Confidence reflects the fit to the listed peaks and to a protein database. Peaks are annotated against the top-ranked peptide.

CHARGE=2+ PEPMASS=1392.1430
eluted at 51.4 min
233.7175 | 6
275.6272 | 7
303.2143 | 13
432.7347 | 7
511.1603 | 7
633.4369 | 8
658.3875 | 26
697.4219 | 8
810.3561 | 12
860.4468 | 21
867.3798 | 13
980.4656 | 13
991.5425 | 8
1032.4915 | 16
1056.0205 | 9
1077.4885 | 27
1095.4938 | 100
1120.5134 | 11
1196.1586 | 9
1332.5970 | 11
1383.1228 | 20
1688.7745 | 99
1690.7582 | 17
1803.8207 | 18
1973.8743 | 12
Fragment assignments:
y5: 658.39
b7: 810.36
y7: 860.45
b8: 867.38
b9: 980.47
y9: 1032.49
b10-H2O: 1077.49
b10: 1095.49
y20++: 1120.51
y11: 1332.60
precursor-H2O++: 1383.12
y15: 1688.77
y16: 1803.82
Peptide matches:
- EVISDEHGIDPTGTYHGDSDLQLER | very likely
Modified residues: none; Formula: C117H179N33O46; Calculated mass: 2782.2682 Da; Error: +1.2 ppm; Matched intensity: 77%; Backbone bonds with an ion: 9 of 24; Observed mass: 2782.271 Da; Residues whose order the peaks leave open: E1-D5, E6-H7, P11-T14, Y15-H16, G17-D18, S19-D20, L21-R25

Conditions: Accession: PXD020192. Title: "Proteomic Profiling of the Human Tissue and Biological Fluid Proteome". The analysed material came from Homo sapiens. Pulverized frozen autopsy tissue extracted with 0.2% RapiGest in ammonium bicarbonate, pooled by tissue type, reduced with DTT, alkylated with iodoacetamide, trypsin digested; label-free LC-MS/MS on Q Exactive HF-X. Sample details: material: frontal cortex; clinical group: normal. The proteins had been digested by trypsin. The fragmentation method was HCD.